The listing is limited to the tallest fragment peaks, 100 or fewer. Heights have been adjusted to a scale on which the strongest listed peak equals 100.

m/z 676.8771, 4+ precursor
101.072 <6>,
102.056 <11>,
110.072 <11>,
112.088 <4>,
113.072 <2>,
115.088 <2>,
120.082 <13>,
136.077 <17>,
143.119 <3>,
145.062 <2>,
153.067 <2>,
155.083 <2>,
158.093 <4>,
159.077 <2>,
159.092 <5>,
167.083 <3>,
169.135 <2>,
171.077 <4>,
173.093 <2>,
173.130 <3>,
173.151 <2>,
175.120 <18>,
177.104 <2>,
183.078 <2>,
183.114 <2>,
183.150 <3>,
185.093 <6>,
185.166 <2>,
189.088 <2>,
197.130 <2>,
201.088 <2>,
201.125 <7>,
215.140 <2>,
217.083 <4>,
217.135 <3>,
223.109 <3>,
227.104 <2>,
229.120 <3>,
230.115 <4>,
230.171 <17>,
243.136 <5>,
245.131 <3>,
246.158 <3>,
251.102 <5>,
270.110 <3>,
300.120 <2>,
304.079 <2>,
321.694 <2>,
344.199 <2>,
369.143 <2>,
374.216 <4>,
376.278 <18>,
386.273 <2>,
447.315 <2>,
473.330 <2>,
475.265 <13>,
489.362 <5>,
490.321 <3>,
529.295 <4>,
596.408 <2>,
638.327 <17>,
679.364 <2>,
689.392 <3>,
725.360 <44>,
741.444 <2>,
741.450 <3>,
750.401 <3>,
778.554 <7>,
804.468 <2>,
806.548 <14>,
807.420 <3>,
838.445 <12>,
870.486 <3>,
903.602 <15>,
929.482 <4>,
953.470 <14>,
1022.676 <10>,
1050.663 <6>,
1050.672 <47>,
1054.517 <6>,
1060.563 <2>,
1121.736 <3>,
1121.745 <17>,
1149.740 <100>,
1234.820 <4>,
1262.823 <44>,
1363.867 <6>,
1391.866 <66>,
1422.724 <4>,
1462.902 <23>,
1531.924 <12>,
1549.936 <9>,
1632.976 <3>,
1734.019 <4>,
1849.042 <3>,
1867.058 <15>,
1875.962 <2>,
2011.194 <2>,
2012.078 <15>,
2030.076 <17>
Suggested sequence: (+229.16)-RPIPLPFVIEASTTDISYTQAR - 0.99
Error: -0.2 ppm | Intensity explained: 74% | Bond coverage: 19 of 21 | Protein: AMP nucleosidase (amn, Q0K548) | Location: 128-149 | Neutral mass: 2703.479 Da | Stretches of unproven order: P2-I3, P4-L5
Marked peaks: 1149.740 (b8); 1391.866 (b10); 1262.823 (b9); 725.360 (y6); 1462.902 (b11); 175.120 (y1); 1121.745 (a8); 230.171 (tag ion); 136.077 (imm(Y)); 638.327 (y5); 1867.058 (b15); 903.602 (b6); 806.548 (b5); 953.470 (y8); 475.265 (y4); 120.082 (imm(F)); 1531.924 (b12-H2O); 838.445 (y7); 102.056 (imm(E)); 1022.676 (a7); 1549.936 (b12); 201.125 (internal IS); 778.554 (a5); 1054.517 (y9); 101.072 (imm(Q)); 1363.867 (a10); 1050.663 (b7); 243.136 (internal IE); 251.102 (internal SY); 158.093 (y1-NH3); 171.077 (internal ST-H2O); 112.088 (imm(R-NH3)); 1234.820 (a9); 217.083 (internal TD); 1734.019 (b14-H2O); 374.216 (y3); 230.115 (internal TQ); 223.109 (internal SY-CO); 1849.042 (b15-H2O); 1632.976 (b13-H2O); 229.120 (internal DI); 245.131 (internal PF); 246.158 (y2); 173.130 (internal IS-CO); 217.135 (internal PF-CO); 173.093 (internal EA-CO); 183.114 (internal IS-H2O); 215.140 (internal IE-CO); 344.199 (internal PFV); 201.088 (internal EA); 189.088 (internal ST); 183.078 (internal EA-H2O); 159.077 (internal AS); 596.408 (b3); 386.273 (b1)

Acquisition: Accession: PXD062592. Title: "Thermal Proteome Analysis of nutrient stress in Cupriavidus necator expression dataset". This sample is of Cupriavidus necator H16 origin. Experimental condition: strain: H16; material: cells. Digest: trypsin. Acquisition instrument: Q Exactive. These are deconvoluted peaks, so an ion of higher charge, the precursor included, can appear at its 1+ m/z.